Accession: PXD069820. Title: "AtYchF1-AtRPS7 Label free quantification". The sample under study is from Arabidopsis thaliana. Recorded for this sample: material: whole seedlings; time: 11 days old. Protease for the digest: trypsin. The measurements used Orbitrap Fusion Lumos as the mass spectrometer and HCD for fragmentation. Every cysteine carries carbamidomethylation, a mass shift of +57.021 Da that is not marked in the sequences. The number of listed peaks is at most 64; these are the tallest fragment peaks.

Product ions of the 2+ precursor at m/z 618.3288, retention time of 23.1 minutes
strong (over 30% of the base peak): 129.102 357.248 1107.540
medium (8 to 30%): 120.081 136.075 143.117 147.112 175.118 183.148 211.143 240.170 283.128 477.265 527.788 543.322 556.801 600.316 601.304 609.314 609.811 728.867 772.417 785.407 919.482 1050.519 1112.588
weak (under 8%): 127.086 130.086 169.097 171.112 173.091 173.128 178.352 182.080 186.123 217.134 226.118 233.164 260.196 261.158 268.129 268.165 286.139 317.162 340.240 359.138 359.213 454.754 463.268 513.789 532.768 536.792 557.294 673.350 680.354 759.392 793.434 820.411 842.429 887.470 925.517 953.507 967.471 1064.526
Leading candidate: KGMFVK(+42.05)GYTY, probability 85%
Modifications: trimethylation on K6
Monoisotopic mass: 1234.6420 Da
Error: +0.8 ppm
Intensity explained: 32%
Measured neutral mass: 1234.643 Da
Residues whose order the peaks leave open: K6-Y8
Assignments:
ion	m/z
y1	182.080
y2	283.128
y5	673.350
y6	772.417
y7	919.482
y8	1050.519
y9	1107.540
b2	186.123
b3	317.162
b8	953.507
b8 2+	477.265
b9 2+	527.788
b2-NH3	169.097
p-H2O 2+	609.314
p-NH3 2+	609.811
imm. F	120.081
imm. Y	136.075